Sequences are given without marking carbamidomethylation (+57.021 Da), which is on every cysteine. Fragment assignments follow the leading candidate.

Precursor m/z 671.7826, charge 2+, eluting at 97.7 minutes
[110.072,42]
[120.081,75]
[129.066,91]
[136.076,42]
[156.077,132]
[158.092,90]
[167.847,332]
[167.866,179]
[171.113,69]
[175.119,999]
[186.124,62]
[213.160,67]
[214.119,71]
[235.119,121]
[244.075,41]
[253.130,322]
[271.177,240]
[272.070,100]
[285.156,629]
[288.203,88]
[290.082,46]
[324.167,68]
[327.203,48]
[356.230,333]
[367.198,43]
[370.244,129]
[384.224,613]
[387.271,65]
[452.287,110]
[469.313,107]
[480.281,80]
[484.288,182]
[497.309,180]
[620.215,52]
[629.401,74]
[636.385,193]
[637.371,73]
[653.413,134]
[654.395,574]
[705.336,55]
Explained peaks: 156.08 = y1 +H | 253.13 = y2 +P | 324.17 = y3 +A | 705.34 = y6 +SFF | 290.08 = b2 +EC | 235.12 = y2-H2O | 272.07 = b2-H2O | 620.22 = b5-H2O | 110.07 = imm. H | 120.08 = imm. F
Match: ECSNFSFFAPH (probable, 90%)
Intensity explained: 15% | Observed mass: 1341.551 Da | Termini: one end was not made by the enzyme | Residues the ladder does not order: E1-C2, S3-F5, S6-F8

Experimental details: Digestion enzyme: trypsin. Fragmentation was done with HCD.